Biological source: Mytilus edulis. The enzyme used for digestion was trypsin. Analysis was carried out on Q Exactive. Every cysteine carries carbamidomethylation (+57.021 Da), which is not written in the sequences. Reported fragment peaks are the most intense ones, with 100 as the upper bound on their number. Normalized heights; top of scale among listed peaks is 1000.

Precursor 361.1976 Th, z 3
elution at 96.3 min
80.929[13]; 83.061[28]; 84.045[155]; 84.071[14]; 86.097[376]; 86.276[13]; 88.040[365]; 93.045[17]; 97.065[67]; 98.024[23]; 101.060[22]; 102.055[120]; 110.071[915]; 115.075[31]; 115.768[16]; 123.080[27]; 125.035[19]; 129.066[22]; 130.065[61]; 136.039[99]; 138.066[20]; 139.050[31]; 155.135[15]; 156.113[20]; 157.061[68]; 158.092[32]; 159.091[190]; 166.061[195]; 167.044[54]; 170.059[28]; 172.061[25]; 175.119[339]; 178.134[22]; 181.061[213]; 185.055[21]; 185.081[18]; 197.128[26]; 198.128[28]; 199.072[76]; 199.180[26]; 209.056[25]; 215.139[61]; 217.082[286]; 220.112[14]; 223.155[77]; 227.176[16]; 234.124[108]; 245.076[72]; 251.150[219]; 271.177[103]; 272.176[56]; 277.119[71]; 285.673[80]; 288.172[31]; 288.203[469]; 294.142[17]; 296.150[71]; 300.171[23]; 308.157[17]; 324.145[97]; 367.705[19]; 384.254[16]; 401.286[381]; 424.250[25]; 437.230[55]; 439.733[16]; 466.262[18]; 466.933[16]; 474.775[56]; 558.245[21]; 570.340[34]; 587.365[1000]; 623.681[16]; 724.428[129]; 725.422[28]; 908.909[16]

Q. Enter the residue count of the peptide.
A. Residue count: 8.

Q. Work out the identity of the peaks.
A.
- 175.119: y1 +R
- 288.203: y2 +L
- 401.286: y3 +L
- 587.365: y4 +W
- 724.428: y5 +H
- 245.076: b2 +DE
- 158.092: y1-NH3
- 271.177: y2-NH3
- 570.340: y4-NH3
- 285.673: y4-NH3^2
- 474.775: y7-H2O^2
- 88.040: a1
- 217.082: a2
- 199.180: internal LL-CO
- 223.155: internal IH-CO
- 227.176: internal LL
- 251.150: internal IH
- 272.176: internal WL-CO
- 296.150: internal HW-CO
- 300.171: internal WL
- 324.145: internal HW
- 437.230: internal IHW
- 84.045: immonium E-H2O
- 86.097: immonium L/I
- 102.055: immonium E
- 110.071: immonium H
- 159.091: immonium W

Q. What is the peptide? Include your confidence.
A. DEIHWLLR - 0.99

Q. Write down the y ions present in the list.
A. y1, y2, y3, y4 and y5.

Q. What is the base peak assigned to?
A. m/z 587.365 is y4: the last 4 residues (WLLR), charge 1+.